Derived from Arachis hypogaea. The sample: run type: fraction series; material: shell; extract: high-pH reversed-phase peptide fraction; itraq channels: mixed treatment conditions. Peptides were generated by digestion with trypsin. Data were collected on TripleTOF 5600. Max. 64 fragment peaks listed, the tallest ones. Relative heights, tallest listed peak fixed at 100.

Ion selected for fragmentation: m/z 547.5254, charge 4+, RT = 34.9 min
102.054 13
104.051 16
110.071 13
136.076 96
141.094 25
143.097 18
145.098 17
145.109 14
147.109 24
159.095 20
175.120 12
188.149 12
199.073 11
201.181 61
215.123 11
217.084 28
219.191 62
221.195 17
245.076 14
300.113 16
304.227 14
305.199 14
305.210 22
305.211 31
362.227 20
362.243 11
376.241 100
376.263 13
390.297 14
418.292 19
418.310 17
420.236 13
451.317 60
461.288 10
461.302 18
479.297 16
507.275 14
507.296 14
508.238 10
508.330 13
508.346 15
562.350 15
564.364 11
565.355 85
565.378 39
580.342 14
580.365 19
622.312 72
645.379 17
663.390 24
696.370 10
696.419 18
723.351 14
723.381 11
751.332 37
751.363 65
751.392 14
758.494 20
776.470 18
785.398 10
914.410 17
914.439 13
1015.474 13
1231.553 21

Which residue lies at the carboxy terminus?
Lysine, symbol K.

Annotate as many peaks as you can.
102.054 [imm E]; 104.051 [imm M]; 136.076 [imm Y]; 305.211 [tag ion]; 451.317 [y1+]; 479.297 [a2+]; 507.296 [b2+]; 508.346 [y2+]; 565.355 [y3+]; 622.312 [b3+]; 751.363 [b4+]; 914.410 [b5+]; 1015.474 [b6+]; 1231.553 [b8+]

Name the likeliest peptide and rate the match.
[iTRAQ8plex]-AMDEYTSEIFMGGK[iTRAQ8plex]
Match confidence: very high, 99%